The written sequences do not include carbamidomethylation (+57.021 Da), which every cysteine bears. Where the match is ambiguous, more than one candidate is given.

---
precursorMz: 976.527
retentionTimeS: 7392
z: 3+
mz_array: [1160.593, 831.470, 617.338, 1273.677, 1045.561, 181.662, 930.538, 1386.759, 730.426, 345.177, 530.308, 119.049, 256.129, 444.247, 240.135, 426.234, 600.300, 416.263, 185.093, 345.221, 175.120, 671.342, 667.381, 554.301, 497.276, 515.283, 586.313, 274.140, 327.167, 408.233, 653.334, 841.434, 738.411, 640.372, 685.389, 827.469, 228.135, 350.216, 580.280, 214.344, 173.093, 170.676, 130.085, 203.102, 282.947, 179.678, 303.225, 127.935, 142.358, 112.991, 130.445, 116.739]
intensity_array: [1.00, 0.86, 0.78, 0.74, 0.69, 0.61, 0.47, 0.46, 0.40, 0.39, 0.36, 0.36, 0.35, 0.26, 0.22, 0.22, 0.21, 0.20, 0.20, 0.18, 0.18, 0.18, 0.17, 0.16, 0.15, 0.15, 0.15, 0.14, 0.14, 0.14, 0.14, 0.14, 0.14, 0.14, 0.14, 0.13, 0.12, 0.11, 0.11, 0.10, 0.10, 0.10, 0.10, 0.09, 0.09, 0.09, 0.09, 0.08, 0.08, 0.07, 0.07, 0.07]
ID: TTAAVAGLAAADTAVGTVLLDDVTLSNAGLR, near certain
Modified residues: none | Elemental formula: C125H215N35O45 | Theoretical neutral mass: 2926.5611 Da | Intensity explained: 73% | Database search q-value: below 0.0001 | Source protein: Conserved ATPase (Rv0435c, P96281) | Residues: 53-83 | Observed mass: 2926.559 Da
Explained peaks: {"int(TA)": 173.09, "y1": 175.12, "b2-H2O": 185.09, "b2": 203.10, "int(VAG)": 228.14, "b3-H2O": 256.13, "b3": 274.14, "b4-H2O": 327.17, "b4": 345.18, "y3": 345.22, "y4": 416.26, "b5-H2O": 426.23, "b5": 444.25, "b6-H2O": 497.28, "b6": 515.28, "y5": 530.31, "b7-H2O": 554.30, "y6": 617.34, "b8-H2O": 667.38, "b8": 685.39, "y7": 730.43, "b9-H2O": 738.41, "b10": 827.47, "y8": 831.47, "y9": 930.54, "y10": 1045.56, "y11": 1160.59, "y12": 1273.68, "y13": 1386.76}

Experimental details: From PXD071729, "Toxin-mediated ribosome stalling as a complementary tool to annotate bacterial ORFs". Biological source: Mycobacterium tuberculosis H37Rv. Digestion of the proteins employed trypsin. Instrument = Orbitrap Eclipse.